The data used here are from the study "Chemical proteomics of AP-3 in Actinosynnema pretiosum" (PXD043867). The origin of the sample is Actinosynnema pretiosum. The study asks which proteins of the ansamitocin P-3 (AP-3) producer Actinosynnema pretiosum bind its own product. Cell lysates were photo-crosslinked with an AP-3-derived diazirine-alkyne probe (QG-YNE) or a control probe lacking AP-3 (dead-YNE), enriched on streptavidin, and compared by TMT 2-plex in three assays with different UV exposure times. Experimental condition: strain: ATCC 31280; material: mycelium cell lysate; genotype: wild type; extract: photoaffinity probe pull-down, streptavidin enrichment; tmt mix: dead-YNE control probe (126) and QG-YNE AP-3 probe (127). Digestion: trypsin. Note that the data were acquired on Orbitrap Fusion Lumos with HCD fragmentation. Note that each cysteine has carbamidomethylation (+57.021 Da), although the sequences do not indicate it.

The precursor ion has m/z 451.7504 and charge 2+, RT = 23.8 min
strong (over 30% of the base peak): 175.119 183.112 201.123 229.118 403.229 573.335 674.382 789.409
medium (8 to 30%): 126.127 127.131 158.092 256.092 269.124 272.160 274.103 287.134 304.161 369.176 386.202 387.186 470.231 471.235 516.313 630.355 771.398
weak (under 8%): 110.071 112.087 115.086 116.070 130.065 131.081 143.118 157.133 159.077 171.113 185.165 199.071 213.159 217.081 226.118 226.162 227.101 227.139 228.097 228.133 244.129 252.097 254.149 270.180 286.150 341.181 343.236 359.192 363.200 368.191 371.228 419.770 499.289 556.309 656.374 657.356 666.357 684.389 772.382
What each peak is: 175.119: y1 +R, 304.161: y2 +E, 403.229: y3 +V, 516.313: y4 +L, 573.335: y5 +G, 674.382: y6 +T, 789.409: y7 +D, 229.118: b2 +LD, 387.186: b4 +TG, 158.092: y1-NH3, 286.150: y2-H2O, 287.134: y2-NH3, 386.202: y3-NH3, 499.289: y4-NH3, 556.309: y5-NH3, 656.374: y6-H2O, 657.356: y6-NH3, 771.398: y7-H2O, 772.382: y7-NH3, 369.176: b4-H2O, 201.123: a2, 359.192: a4, 131.081: int TG-CO, 143.118: int GL-CO, 159.077: int TG, 171.113: int GL, 185.165: int LV-CO, 199.071: int DT-H2O, 213.159: int LV, 217.081: int DT, 254.149: int TGL-H2O, 256.092: int DTG-H2O, 270.180: int GLV, 272.160: int TGL, 274.103: int DTG, 371.228: int TGLV, 112.087: imm R-NH3
Peptide candidates:
1. LDTGLVER (prob. 0.99)
Chemical formula: C38H67N11O14
Calculated mass: 901.4869 Da
Matched intensity: 79%
Measured neutral mass: 901.486 Da
Order not shown by the fragments: none